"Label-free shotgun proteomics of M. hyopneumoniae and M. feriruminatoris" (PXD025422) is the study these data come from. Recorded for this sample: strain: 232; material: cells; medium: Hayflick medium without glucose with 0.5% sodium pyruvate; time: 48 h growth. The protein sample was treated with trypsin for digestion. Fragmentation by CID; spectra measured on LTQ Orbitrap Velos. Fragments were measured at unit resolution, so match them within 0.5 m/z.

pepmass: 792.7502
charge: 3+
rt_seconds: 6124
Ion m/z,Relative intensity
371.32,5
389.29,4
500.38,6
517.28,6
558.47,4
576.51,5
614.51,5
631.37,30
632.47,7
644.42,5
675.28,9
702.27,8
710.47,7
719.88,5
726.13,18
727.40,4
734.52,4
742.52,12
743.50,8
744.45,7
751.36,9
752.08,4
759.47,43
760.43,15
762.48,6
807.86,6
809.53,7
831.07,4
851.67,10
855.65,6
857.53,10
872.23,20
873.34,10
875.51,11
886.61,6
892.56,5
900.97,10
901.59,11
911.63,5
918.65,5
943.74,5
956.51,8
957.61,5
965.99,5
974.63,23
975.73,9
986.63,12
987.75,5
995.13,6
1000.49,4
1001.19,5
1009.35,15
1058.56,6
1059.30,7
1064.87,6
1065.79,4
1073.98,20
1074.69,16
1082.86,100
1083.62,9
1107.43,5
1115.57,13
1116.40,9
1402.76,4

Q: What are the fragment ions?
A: 389.29 -> y3 +QNK, 517.28 -> y4 +Q, 631.37 -> y5 +N, 759.47 -> y6 +Q, 986.63 -> y8 +NI, 1115.57 -> y9 +E, 1402.76 -> y12 +SSL, 751.36 -> y13^2 +V, 851.67 -> y15^2 +SL, 900.97 -> y16^2 +V, 1009.35 -> y18^2 +SE, 1082.86 -> y19^2 +F, 675.28 -> b6, 762.48 -> b7 +S, 875.51 -> b8 +L, 974.63 -> b9 +V, 809.53 -> b15^2, 1058.56 -> b19^2, 500.38 -> y4-NH3, 857.53 -> b8-H2O, 742.52 -> y13-H2O^2 or y6-NH3, 956.51 -> b9-H2O or y17-H2O^2, 632.47 -> y5 isotope, 760.43 -> y6 isotope, 975.73 -> b9 isotope, 987.75 -> y8 isotope, 1116.40 -> y9 isotope

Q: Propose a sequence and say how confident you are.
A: VIFSEVSLVSSLENIQNQQNK, 99%

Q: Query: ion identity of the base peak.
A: The peak at m/z 1082.86 is y19^2: the last 19 residues (FSEVSLVSSLENIQNQQNK), charge 2+.